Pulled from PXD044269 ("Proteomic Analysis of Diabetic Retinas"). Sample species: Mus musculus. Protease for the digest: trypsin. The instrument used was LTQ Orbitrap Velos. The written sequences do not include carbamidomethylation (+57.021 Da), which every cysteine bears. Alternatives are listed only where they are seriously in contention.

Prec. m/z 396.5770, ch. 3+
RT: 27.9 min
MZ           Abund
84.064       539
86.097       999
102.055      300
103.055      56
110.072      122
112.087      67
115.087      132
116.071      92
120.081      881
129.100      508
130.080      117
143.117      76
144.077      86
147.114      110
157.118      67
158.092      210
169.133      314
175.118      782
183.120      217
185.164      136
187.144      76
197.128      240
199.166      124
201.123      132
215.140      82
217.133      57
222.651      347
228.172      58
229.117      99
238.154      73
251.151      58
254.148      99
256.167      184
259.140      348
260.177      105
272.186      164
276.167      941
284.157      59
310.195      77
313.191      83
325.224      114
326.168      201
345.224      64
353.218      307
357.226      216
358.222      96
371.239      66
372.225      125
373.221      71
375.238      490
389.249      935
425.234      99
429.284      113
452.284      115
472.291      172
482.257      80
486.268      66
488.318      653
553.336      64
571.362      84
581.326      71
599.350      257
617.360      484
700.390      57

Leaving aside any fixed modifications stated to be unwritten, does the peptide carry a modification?
No.

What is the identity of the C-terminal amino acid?
It is arginine (R).

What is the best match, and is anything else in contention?
FKVPVEVLTR [0.99]

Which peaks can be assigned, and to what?
86.097: imm. L/I
102.055: imm. E
112.087: imm. R-NH3
120.081: imm. F
158.092: y1-NH3
169.133: internal-VP-CO
175.118: y1
187.144: internal-LT-CO
197.128: internal-VP
201.123: internal-VE-CO
215.140: internal-LT
228.172: internal-KV
229.117: internal-VE
259.140: b2-NH3
276.167: b2
325.224: internal-KVP
326.168: internal-PVE
357.226: b3-H2O
371.239: y3-H2O
372.225: y3-NH3
375.238: b3
389.249: y3
472.291: b4
488.318: y4
571.362: b5
599.350: y5-H2O
617.360: y5

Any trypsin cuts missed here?
1 missed: after K2.